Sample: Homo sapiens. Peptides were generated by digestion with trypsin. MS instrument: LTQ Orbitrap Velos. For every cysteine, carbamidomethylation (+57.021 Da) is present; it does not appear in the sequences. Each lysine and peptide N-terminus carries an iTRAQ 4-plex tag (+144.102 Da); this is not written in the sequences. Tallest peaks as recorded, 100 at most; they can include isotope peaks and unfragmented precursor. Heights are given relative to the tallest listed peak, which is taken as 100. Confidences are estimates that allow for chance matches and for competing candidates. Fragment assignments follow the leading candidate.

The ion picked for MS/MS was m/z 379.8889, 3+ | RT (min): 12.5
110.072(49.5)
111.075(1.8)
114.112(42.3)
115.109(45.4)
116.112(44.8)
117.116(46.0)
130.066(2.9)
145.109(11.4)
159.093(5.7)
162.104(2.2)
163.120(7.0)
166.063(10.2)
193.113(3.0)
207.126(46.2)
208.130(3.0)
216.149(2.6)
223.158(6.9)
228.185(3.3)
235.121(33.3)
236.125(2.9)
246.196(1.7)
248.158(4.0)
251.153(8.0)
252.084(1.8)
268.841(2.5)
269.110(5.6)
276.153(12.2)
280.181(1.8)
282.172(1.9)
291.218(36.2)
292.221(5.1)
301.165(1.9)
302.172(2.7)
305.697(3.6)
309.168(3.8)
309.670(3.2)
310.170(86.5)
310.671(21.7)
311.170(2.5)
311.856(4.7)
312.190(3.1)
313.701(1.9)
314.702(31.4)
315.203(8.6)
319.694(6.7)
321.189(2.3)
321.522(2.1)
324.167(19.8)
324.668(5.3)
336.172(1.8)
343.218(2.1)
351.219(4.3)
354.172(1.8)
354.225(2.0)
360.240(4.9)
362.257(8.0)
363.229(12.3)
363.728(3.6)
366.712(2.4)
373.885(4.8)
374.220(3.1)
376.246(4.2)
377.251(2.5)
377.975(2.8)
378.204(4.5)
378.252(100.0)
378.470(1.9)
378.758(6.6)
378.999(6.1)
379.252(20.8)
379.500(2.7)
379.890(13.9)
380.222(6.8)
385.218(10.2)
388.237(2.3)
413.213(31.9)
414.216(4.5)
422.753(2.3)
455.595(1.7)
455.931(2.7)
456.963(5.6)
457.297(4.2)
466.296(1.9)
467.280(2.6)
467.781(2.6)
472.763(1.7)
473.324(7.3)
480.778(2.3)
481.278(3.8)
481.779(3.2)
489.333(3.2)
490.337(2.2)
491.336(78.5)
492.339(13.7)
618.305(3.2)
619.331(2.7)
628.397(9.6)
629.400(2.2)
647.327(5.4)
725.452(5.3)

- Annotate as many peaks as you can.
  291.22: y1; 378.25: y2; 491.34: y3; 628.40: y4; 314.70: y4 2+; 725.45: y5; 363.23: y5 2+; 276.15: b1; 413.21: b2; 647.33: b4; 324.17: b4 2+; 360.24: y2-H2O; 473.32: y3-H2O; 305.70: y4-H2O 2+; 354.23: y5-H2O 2+; 422.75: y6-H2O 2+; 248.16: a1; 385.22: a2; 619.33: a4; 373.89: prec-H2O 3+; 379.89: prec 3+; 207.13: internal-HP-CO; 223.16: internal-HL-CO; 235.12: internal-HP; 251.15: internal-HL; 110.07: imm(H); 145.11: whole tag; 114.11: tag reporter; 115.11: tag reporter; 116.11: tag reporter; 117.12: tag reporter; 111.08: imm(H) isotope; 208.13: internal-HP-CO isotope; 236.13: internal-HP isotope; 292.22: y1 isotope; 315.20: y4 2+ isotope; 324.67: b4 2+ isotope; 363.73: y5 2+ isotope; 374.22: prec-H2O 3+ isotope; 380.22: prec 3+ isotope; 414.22: b2 isotope; 492.34: y3 isotope; 629.40: y4 isotope

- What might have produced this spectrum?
  MHPHLSK (0.99)

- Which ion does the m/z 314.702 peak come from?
  The ion y4 2+ gives the peak at m/z 314.702; it corresponds to the last 4 residues (HLSK), charge 2+.

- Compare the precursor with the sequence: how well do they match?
  We calculate m/z 379.8862, so the error is +7.1 ppm.

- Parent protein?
  RNA-binding protein with serine-rich domain 1 (RNPS1, Q15287), residues 197 to 203.

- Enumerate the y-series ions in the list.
  y1, y2, y3, y4 and y5.